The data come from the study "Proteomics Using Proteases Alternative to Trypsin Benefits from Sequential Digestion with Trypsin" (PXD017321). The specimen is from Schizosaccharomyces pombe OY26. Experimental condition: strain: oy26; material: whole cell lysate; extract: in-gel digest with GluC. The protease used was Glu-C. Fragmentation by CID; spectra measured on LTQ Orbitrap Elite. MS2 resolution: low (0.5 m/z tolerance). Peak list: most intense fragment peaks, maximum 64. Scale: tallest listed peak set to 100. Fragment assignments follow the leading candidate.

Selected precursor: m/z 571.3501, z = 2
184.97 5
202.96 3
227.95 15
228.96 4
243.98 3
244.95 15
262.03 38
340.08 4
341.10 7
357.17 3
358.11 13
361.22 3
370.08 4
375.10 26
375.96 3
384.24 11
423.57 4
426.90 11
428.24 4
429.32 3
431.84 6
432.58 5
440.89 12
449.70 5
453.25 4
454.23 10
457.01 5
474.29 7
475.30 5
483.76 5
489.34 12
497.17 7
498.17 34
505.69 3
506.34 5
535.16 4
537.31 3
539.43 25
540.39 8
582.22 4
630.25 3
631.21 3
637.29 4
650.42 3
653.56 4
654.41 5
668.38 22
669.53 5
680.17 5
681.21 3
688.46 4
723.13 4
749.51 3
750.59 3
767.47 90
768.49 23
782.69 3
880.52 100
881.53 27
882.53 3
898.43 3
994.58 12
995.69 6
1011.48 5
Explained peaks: 262.03 = y2 +NE | 375.10 = y3 +I | 474.29 = y4 +V | 688.46 = y6 +LT | 184.97 = b2 +IA | 341.10 = b3 +R | 454.23 = b4 +I | 668.38 = b6 +LT | 767.47 = b7 +V | 384.24 = b7++ | 880.52 = b8 +I | 440.89 = b8++ | 994.58 = b9 +N | 498.17 = b9++ | 243.98 = y2-H2O | 244.95 = y2-NH3 | 357.17 = y3-H2O | 358.11 = y3-NH3 | 1011.48 = y9-NH3 | 650.42 = b6-H2O | 749.51 = b7-H2O | 539.43 = a5 | 375.96 = y3 M+1 | 669.53 = b6 M+1 | 768.49 = b7 M+1 | 881.53 = b8 M+1 | 995.69 = b9 M+1
Sequences that fit: {"IARILTVINE": "99%"}
Modified residues: none; Molecular formula: C51H92N14O15; Theoretical neutral mass: 1140.6867 Da; Precursor mass error: -0.9 ppm; Explained intensity: 74%; Backbone bonds with an ion: 7 of 9; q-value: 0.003; Protein: Large ribosomal subunit protein uL29 (rpl35, O74904); Protein positions: 53-62; Measured neutral mass: 1140.686 Da; Peptide ends: one end was not made by the enzyme; Stretches of unproven order: I1-A2, L5-T6